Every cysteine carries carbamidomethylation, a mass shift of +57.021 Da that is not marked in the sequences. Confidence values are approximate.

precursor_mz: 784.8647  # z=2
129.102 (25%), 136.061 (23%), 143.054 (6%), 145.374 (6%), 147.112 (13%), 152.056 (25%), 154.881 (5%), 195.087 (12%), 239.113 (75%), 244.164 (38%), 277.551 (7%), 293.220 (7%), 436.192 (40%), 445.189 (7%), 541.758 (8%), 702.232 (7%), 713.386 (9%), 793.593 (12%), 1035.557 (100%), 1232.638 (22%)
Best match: THQS(+79.97)PPQQNVQPK [90%]
Mods: phosphorylation on S4 | Elemental formula: C63H102N21O24P | Precursor mass error: +0.3 ppm | Bonds covered: 5 of 12 | From protein: Bromodomain-containing protein 4 (BRD4, O60885) | Observed mass: 1567.715 Da | Specificity: one end was not made by the enzyme | Order not shown by the fragments: T1-H2, Q3-S4, P5-Q7, Q8-Q11
Peak labels: y1 = 147.112, y2 = 244.164, y6 = 713.386, y9 = 1035.557, b2 = 239.113, y1-H2O = 129.102, y11-H3PO4 = 1232.638, b4-H3PO4 = 436.192

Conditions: Sample origin: Homo sapiens. Recorded for this sample: material: cancer cell line. Digestion: trypsin. MS/MS acquired on Q Exactive Plus.